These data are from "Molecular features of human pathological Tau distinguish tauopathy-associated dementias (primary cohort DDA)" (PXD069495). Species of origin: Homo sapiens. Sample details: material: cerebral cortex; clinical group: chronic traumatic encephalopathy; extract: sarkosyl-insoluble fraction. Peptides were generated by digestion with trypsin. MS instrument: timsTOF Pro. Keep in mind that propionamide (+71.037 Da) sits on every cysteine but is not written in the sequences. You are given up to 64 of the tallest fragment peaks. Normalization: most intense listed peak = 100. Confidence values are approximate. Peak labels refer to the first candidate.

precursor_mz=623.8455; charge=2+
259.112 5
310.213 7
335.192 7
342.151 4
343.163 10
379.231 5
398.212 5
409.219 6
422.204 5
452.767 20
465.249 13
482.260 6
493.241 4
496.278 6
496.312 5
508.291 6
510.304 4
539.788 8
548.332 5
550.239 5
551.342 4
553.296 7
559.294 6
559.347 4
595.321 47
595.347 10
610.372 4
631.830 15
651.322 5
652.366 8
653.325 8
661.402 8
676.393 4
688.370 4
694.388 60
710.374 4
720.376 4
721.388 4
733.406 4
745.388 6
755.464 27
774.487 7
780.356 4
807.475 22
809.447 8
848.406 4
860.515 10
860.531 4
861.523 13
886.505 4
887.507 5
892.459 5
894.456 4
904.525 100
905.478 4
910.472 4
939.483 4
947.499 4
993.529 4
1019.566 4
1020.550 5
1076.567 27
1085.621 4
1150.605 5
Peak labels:
y(3)	409.219
y(4)	508.291
y(5)	595.321
y(6)	694.388
y(7)	807.475
y(8)	904.525
y(8)(2+)	452.767
y(9)	1019.566
y(10)	1076.567
b(4)	343.163
b(6)	553.296
b(7)	652.366
y(8)-H2O	886.505
y(8)-NH3	887.507
b(5)-H2O	422.204
b(8)-H2O	721.388
int. PLV	310.213
int. PLVSV	496.312
What it could be: {"GIGDPLVSVYAR": "99%"}
Molecular formula: C56H91N15O17
Calculated monoisotopic mass: 1245.6717 Da
Precursor mass error: +3.8 ppm
Backbone bonds with an ion: 8 of 11
Protein match: VPS35 endosomal protein-sorting factor-like (VPS35L, Q7Z3J2)
Position in protein: 325-336
Taxon: Homo sapiens
Precursor neutral mass: 1245.676 Da
Order not fixed by the main ion series: G1-I2, Y10-R12